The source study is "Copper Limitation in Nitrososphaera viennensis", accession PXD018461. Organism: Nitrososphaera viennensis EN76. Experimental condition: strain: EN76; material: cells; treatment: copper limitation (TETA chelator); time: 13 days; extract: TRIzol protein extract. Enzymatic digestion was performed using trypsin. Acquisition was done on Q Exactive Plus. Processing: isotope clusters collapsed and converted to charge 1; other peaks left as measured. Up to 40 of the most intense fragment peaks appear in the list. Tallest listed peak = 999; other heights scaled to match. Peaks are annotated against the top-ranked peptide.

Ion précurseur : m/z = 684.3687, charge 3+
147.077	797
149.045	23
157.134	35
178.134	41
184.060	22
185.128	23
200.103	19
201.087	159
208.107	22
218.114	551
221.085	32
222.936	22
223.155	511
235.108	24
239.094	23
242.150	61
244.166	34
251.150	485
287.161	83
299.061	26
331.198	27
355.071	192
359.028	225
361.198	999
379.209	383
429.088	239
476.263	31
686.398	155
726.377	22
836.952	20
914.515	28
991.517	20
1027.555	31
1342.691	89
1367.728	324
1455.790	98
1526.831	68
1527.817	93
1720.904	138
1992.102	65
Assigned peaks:
147.077	y_1 +Q
218.114	y_2 +A
331.198	y_3 +L
836.952	y_15++
251.150	b_2 +HI
379.209	b_3 +Q
476.263	b_4 +P
287.161	b_5++ +P
686.398	b_6 +L
914.515	b_8 +LD
1720.904	b_15
200.103	y_2-H2O
201.087	y_2-NH3
361.198	b_3-H2O
223.155	a_2
157.134	AL-CO internal
185.128	AL internal
235.108	YA internal
242.150	IQ internal
Call: HIQPPLLDKKDNSYALAQ 0.99
Modifications: none; Formula: C92H147N25O28; Calculated mass: 2050.0847 Da; Precursor mass error: -0.2 ppm; Intensity explained: 73%; Precursor neutral mass: 2050.084 Da